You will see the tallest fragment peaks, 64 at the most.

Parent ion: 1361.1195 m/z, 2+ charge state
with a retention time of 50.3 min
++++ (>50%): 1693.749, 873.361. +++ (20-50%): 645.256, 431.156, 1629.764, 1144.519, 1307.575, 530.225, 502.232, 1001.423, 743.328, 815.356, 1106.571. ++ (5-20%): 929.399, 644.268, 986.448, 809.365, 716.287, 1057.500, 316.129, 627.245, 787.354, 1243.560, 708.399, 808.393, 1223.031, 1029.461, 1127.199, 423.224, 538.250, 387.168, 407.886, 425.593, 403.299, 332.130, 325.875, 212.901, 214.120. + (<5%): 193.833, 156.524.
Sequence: VNPW(+31.99)DVDAVADSLYSAITM(+15.99)SDFEK, low, 45%; alternatively VNPW(+31.99)DVDAVADSIYSAITM(+15.99)SDFEK, low, 45%
Peak annotations for the first candidate: 214.120: b2, 316.129: int. PW(+31.99), 423.224: y3, 431.156: int. PW(+31.99)D, 530.225: int. PW(+31.99)DV, 538.250: y4, 627.245: b5-17, 644.268: b5, 645.256: int. PW(+31.99)DVD, 716.287: int. PW(+31.99)DVDA, 743.328: b6, 809.365: y7-64, 873.361: y7, 929.399: b8, 986.448: y8, 1057.500: y9, 1144.519: y10, 1307.575: y11, 1629.764: y15-64, 1693.749: y15

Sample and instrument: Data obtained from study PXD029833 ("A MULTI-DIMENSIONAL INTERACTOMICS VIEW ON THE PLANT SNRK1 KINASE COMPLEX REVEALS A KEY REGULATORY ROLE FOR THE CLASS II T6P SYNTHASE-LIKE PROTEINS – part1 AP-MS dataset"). Organism: Arabidopsis thaliana. Digestion of the proteins employed trypsin.